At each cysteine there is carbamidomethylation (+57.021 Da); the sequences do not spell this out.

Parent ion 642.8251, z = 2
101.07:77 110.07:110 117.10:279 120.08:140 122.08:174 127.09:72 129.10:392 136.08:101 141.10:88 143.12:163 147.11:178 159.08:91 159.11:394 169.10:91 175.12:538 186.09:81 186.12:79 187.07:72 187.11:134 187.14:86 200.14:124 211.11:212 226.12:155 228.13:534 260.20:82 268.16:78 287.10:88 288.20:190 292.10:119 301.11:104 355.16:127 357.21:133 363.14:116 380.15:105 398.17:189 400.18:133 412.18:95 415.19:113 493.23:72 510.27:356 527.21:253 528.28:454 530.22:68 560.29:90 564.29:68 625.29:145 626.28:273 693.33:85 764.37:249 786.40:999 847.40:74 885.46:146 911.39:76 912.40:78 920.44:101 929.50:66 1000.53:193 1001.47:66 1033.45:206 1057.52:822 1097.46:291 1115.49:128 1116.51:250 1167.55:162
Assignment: VQGDVPENADLK [confident]
Modifications: none | Molecular formula: C54H89N15O21 | Calculated monoisotopic mass: 1283.6357 Da | Precursor mass error: -0.1 ppm | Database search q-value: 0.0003 | Protein match: 33 kDa chaperonin (hslO, A0A7H8UCQ9) | Location: 96-107
Explained peaks:
m/z 101.07: immonium Q
m/z 129.10: y1-H2O
m/z 147.11: y1
m/z 200.14: a2
m/z 211.11: b2-NH3
m/z 228.13: b2
m/z 260.20: y2
m/z 301.11: internal QGD
m/z 357.21: y3-H2O
m/z 400.18: b4
m/z 412.18: internal PENA
m/z 527.21: internal PENAD
m/z 786.40: y7
m/z 1057.52: y10
m/z 1167.55: y11-H2O

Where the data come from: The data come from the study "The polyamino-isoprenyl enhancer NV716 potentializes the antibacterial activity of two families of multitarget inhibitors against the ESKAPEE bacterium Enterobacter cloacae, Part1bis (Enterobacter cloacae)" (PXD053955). The sample was taken from Enterobacter cloacae. Sample details: strain: ATCC 23355; material: cell lysate; extract: streptavidin enrichment of click-labelled proteins. Enzymatic digestion was performed using trypsin. The peptides were measured on Q Exactive Plus. Note that fragments of known charge are reported as if singly charged.